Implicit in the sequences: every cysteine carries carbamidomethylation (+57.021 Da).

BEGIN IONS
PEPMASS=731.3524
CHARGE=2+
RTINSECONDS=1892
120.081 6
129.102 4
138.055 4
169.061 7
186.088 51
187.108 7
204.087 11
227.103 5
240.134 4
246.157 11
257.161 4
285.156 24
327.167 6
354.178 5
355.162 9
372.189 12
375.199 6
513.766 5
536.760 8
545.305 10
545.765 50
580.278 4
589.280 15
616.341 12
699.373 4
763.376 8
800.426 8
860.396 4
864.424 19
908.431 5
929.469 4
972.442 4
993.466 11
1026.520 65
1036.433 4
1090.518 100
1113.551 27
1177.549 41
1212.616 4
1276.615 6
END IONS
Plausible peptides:
1. ANVSPETM[Oxidation]AGIEAR	near certain
Modified residues: oxidation on M8
Theoretical neutral mass: 1460.6929 Da
Precursor mass error: -1.8 ppm
Intensity explained: 91%
Protein: Nuclear factor NF7 (TGME49_248810, S8ES02)
Taxon: Toxoplasma gondii
Neutral mass: 1460.690 Da
Stretches of unproven order: A1-N2, G10-I11, A13-R14
Explained peaks:
b2-NH3: 169.061
b2: 186.088
internal VS: 187.108
internal PE: 227.103
y2: 246.157
a3: 257.161
b3: 285.156
b4-H2O: 354.178
b4-NH3: 355.162
b4: 372.189
y3: 375.199
y10-CH4SO++: 513.766
y10-H2O++: 536.760
y5: 545.305
y10++: 545.765
b6-H2O: 580.278
y11++: 589.280
y6: 616.341
y7: 763.376
y8-CH4SO: 800.426
y8: 864.424
y9-CH4SO: 929.469
y9: 993.466
y10-CH4SO: 1026.520
y10: 1090.518
y11-CH4SO: 1113.551
y11: 1177.549
y12-CH4SO: 1212.616
y12: 1276.615

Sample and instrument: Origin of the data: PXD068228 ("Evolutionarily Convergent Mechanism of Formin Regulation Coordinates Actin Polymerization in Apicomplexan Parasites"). In terms of species, the sample is from Toxoplasma gondii ME49. Conditions of this sample: strain: ME49; extract: in-gel tryptic digest. Cleavage enzyme: trypsin. Instrument used: Orbitrap Eclipse.